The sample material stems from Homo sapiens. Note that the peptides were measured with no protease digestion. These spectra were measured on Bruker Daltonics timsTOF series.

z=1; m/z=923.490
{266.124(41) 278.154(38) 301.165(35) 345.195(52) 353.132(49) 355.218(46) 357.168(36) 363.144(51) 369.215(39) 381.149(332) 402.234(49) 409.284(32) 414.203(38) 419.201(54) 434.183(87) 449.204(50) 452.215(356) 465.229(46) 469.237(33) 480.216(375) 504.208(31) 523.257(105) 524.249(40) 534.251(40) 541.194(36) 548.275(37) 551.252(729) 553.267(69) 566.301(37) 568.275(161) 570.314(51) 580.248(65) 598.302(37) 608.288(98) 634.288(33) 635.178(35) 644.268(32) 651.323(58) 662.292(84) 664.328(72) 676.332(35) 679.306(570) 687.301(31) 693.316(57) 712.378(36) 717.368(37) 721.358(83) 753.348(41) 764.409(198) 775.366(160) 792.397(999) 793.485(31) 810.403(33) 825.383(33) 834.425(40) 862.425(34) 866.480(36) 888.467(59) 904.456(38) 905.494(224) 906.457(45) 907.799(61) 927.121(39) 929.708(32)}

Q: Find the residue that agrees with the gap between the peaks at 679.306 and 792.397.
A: The residue mass of leucine or isoleucine (L/I) is 113.084, which matches the gap of 113.091.

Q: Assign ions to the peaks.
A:
866.480  y(8)
266.124  b(3) +GHA
381.149  b(4) +D
480.216  b(5) +V
551.252  b(6) +A
679.306  b(7) +Q
792.397  b(8) +L
712.378  y(7)-17
363.144  b(4)-18
662.292  b(7)-17
775.366  b(8)-17
452.215  a(5)
523.257  a(6)
651.323  a(7)
764.409  a(8)
905.494  precursor-18
906.457  precursor-17

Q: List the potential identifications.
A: GHADVAQLL (0.99)

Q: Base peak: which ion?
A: The peak at m/z 792.397 belongs to b(8), i.e. the first 8 residues (GHADVAQL), charge 1+.

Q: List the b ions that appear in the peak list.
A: b3, b4, b5, b6, b7 and b8.

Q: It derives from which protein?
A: Death-associated protein kinase 1 (DAPK1, P53355), residues 456 to 464.